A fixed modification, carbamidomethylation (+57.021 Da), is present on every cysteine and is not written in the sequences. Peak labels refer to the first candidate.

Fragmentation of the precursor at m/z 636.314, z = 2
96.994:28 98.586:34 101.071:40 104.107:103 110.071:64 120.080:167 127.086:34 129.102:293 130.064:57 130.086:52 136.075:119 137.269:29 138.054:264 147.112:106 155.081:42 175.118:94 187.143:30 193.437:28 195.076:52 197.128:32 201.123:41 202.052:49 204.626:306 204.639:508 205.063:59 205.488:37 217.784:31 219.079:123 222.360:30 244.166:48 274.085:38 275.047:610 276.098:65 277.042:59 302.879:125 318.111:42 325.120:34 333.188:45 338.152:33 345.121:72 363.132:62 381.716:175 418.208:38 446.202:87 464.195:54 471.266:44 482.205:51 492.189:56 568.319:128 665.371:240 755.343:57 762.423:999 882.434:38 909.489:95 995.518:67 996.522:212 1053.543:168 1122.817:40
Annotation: 762.423 [y7], 665.371 [y6], 996.522 [y9], 381.716 [y7++], 1053.543 [y10], 120.080 [immonium F], 568.319 [y5], 219.079 [b2], 909.489 [y8], 175.118 [y1], 446.202 [b5-CH4SO], 345.121 [b4-H2O], 276.098 [b3], 363.132 [b4], 205.063 [int(M(ox)G)], 492.189 [b5-H2O], 333.188 [y6++], 471.266 [y4], 155.081 [b2-CH4SO], 101.071 [immonium Q]
Assignment: AM(ox)GSFPPPPQAR (high)
Formula: C56H86N16O16S
Share of listed intensity explained: 45%
Backbone bonds with an ion: 8 of 11
Protein match: Constitutive coactivator of PPAR-gamma-like protein 2 (Fam120c, Q8C3F2)
Location: 925-936
Protein's organism: Mus musculus
Order taken from the database: A1-M2, P9-A11

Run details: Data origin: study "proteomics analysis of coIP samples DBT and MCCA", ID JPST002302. Source species: Mus musculus. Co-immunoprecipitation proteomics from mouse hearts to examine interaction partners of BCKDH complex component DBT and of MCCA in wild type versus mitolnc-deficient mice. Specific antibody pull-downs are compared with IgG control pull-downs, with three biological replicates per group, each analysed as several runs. Sample conditions: treatment: anti-DBT antibody pull-down. Peptides were produced with trypsin as the protease. Run on Q Exactive, fragmented with HCD.